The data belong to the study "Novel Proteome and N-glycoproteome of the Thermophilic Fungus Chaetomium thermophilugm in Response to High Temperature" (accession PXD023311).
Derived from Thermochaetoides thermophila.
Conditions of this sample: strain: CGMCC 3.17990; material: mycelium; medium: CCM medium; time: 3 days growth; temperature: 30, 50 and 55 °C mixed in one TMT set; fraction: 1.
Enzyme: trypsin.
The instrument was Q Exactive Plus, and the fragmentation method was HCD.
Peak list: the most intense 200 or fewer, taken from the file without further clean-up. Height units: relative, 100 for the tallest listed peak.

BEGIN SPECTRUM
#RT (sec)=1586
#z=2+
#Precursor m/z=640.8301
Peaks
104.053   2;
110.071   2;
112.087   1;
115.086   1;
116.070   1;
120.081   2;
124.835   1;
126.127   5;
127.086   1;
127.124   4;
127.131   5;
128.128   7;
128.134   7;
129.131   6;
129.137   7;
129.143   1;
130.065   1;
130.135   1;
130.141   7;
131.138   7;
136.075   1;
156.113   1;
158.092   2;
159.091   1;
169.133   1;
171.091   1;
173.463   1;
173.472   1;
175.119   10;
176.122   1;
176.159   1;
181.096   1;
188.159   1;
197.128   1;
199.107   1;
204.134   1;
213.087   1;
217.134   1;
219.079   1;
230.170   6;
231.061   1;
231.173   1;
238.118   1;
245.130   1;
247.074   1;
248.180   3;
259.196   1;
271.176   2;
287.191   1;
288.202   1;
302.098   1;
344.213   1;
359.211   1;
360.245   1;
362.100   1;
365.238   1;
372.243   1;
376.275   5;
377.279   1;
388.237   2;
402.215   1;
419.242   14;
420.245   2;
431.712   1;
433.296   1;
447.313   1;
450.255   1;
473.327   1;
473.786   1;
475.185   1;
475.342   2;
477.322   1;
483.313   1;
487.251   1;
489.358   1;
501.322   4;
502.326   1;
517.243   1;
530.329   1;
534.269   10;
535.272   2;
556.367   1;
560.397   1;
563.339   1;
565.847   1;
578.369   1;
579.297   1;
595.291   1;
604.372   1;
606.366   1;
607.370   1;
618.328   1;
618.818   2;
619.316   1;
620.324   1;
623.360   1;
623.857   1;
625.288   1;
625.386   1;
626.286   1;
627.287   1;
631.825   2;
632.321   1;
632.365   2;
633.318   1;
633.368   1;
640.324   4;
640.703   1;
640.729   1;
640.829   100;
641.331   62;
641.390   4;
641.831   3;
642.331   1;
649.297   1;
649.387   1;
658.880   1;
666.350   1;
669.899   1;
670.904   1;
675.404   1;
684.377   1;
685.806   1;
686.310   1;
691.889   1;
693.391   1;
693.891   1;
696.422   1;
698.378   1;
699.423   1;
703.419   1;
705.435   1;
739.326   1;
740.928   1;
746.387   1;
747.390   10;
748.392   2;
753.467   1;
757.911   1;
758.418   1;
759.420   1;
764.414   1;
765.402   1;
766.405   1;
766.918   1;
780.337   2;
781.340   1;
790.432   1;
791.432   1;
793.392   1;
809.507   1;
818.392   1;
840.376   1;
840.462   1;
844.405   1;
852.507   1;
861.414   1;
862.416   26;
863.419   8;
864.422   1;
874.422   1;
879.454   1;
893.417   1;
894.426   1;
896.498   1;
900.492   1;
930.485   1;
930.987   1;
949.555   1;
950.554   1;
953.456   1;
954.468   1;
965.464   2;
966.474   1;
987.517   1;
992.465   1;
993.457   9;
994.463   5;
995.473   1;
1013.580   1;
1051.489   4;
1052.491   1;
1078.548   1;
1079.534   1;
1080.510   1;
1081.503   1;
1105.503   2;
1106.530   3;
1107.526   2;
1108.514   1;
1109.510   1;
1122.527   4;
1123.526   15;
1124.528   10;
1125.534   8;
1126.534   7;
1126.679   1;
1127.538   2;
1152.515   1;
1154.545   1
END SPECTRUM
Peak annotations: 104.053 -> M immonium; 112.087 -> R-NH3 immonium; 126.127 -> tag reporter; 127.124 -> tag reporter; 127.131 -> tag reporter; 128.128 -> tag reporter; 128.134 -> tag reporter; 129.131 -> tag reporter; 129.137 -> tag reporter; 129.143 -> tag reporter; 130.135 -> tag reporter; 130.141 -> tag reporter; 131.138 -> tag reporter; 158.092 -> y1-NH3; 175.119 -> y1; 176.122 -> y1 iso1; 217.134 -> int LM-CO; 219.079 -> int MD-CO; 230.170 -> cleaved tag; 231.061 -> int DD; 231.173 -> cleaved tag iso1; 245.130 -> int LM; 247.074 -> int MD; 259.196 -> a1; 271.176 -> y2-NH3; 287.191 -> b1; 288.202 -> y2; 360.245 -> a2; 362.100 -> int MDD; 388.237 -> b2; 402.215 -> y3-NH3; 419.242 -> y3; 420.245 -> y3 iso1; 473.327 -> a3; 475.185 -> int LMDD; 483.313 -> b3-H2O; 501.322 -> b3; 502.326 -> b3 iso1; 517.243 -> y4-NH3; 534.269 -> y4; 535.272 -> y4 iso1; 604.372 -> a4; 631.825 -> precursor-H2O++; 632.321 -> precursor-H2O++ iso1; 632.365 -> b4; 633.368 -> b4 iso1; 640.829 -> precursor++; 641.331 -> precursor++ iso1; 641.831 -> precursor++ iso2; 642.331 -> precursor++ iso3; 649.297 -> y5; 747.390 -> b5; 748.392 -> b5 iso1; 780.337 -> y6; 781.340 -> y6 iso1; 844.405 -> b6-H2O; 862.416 -> b6; 863.419 -> b6 iso1; 864.422 -> b6 iso2; 893.417 -> y7; 894.426 -> y7 iso1; 965.464 -> a7; 966.474 -> a7 iso1; 993.457 -> b7; 994.463 -> b7 iso1; 995.473 -> b7 iso2; 1078.548 -> a8; 1106.530 -> b8; 1107.526 -> b8 iso1
Proposed sequence: [+229.1629]-GTLMDDMLR, 99%
Mods: a TMT 6/10/11-plex tag on the N-terminus; Molecular formula: C50[13C]4H94N13[15N]O17S2; Bond coverage: 8 of 8; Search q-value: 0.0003; Protein: Protein arginine methyltransferase NDUFAF7 (CTHT_0070890, G0SFH9); Position in protein: 200-208; Neutral mass: 1279.646 Da; Order taken from the database: none